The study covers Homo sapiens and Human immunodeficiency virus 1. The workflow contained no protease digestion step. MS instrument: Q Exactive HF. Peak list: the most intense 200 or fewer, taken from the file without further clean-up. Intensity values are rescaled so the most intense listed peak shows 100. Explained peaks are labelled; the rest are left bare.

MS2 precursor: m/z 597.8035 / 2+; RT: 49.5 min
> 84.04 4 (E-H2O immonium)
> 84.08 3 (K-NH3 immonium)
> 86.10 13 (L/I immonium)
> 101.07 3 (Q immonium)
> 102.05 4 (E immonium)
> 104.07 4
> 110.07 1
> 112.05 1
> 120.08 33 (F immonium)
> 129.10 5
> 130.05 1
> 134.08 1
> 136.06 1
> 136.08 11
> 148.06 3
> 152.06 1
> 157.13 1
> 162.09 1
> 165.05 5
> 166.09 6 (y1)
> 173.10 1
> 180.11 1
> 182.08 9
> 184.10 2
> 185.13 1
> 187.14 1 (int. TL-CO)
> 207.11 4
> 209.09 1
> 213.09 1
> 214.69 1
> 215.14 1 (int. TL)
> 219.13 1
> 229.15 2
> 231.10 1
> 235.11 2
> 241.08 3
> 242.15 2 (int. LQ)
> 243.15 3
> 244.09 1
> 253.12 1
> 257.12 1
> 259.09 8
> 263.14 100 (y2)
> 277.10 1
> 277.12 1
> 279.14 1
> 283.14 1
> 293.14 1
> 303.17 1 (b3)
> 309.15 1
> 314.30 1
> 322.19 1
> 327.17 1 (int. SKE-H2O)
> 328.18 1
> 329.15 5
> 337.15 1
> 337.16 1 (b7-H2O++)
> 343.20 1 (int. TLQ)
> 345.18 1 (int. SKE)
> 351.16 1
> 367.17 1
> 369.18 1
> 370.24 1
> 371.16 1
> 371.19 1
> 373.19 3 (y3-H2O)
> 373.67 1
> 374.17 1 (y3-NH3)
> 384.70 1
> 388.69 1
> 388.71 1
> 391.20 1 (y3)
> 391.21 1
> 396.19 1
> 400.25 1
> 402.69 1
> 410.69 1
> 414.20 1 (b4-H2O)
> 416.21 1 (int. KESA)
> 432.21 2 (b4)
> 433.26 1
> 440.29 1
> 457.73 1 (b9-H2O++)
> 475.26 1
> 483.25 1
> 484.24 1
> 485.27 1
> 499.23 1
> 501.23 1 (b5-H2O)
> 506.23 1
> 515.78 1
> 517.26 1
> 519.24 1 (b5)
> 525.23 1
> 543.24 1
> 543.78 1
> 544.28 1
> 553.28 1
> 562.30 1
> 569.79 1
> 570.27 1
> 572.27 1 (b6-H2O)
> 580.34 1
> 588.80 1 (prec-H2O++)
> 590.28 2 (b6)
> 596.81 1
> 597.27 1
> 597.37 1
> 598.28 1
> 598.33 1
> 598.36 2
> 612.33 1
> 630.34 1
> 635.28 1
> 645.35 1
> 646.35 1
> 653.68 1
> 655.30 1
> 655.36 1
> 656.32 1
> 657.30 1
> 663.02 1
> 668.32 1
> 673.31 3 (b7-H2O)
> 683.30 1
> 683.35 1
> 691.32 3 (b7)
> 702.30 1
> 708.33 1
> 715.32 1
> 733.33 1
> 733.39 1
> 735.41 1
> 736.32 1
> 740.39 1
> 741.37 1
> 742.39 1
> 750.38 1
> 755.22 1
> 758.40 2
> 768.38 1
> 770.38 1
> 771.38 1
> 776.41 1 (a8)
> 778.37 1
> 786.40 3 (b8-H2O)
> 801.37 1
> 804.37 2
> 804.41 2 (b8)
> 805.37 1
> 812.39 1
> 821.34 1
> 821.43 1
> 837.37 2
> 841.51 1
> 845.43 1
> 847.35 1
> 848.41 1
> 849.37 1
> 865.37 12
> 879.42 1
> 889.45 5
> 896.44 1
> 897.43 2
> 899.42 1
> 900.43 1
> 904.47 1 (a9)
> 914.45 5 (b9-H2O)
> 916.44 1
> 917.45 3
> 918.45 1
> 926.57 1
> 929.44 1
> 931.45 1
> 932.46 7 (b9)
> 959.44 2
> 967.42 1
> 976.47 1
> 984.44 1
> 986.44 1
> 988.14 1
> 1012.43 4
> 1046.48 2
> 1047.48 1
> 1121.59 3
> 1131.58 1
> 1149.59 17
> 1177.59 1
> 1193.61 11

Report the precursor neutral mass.
From (m/z − 1.00728) × 2 we get 1193.592 Da.

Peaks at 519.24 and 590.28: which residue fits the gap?
Observed 71.04, residue mass 71.04, matched to alanine (A).

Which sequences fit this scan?
* SSKESATLQPF: 99%